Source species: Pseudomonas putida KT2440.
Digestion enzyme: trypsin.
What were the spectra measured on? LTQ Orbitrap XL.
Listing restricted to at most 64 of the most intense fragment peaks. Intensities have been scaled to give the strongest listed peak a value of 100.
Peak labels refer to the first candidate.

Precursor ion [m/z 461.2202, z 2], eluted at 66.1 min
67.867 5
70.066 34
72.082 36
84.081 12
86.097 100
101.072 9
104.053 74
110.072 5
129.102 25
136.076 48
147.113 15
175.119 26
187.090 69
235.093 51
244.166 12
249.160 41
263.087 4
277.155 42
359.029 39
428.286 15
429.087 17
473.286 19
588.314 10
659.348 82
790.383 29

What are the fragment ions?
| m/z | ion |
|---|---|
| 175.119 | y1 +R |
| 473.286 | y4 +NAL |
| 588.314 | y5 +D |
| 659.348 | y6 +A |
| 790.383 | y7 +M |
| 263.087 | b2 +MM |
| 235.093 | a2 |
| 86.097 | immonium L/I |
| 104.053 | immonium M |

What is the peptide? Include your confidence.
#1 MMADNALR: 90%

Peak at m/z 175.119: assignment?
The ion y1 gives the peak at m/z 175.119; it corresponds to the last residue (R), charge 1+.

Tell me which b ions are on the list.
b2.